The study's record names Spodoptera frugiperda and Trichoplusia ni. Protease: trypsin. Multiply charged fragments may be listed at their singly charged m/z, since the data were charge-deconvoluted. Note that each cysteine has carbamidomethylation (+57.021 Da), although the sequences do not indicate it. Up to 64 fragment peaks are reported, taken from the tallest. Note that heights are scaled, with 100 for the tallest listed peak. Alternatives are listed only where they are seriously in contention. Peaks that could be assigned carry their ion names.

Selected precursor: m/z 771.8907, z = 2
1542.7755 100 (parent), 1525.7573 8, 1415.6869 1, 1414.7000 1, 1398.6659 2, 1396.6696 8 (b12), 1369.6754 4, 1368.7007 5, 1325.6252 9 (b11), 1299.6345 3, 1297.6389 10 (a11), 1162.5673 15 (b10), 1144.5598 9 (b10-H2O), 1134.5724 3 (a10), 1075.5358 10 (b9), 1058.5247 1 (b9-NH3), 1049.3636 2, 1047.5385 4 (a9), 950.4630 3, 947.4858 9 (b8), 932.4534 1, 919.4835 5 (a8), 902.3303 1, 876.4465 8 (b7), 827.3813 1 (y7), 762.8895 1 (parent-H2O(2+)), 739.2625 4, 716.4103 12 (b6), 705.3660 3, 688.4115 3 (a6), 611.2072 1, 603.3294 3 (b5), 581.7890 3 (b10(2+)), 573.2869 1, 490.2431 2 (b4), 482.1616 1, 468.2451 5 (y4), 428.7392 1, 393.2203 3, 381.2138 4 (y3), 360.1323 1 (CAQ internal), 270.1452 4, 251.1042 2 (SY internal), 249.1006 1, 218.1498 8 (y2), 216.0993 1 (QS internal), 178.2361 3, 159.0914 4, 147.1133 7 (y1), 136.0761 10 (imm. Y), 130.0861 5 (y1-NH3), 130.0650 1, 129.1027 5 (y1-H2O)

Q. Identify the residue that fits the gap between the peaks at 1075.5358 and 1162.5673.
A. The gap equals 87.0315 and corresponds to serine (S), which has a residue mass of 87.0320.

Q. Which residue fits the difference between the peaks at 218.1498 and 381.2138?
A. The gap equals 163.0640 and corresponds to tyrosine (Y), which has a residue mass of 163.0633.

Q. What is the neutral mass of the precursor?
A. 1541.767 Da, the result of (m/z minus 1.00728) times 2.

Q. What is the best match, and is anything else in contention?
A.
  RGFELICAQSYAK (confidence 0.99)

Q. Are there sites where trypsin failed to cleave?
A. Number missed: 1, directly after R1.

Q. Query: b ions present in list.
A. b4, b5, b6, b7, b8, b9, b10, b11 and b12.

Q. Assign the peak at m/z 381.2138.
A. That's y3 at m/z 381.2138, in other words the last 3 residues (YAK), charge 1+.

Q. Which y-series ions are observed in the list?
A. y1, y2, y3, y4 and y7.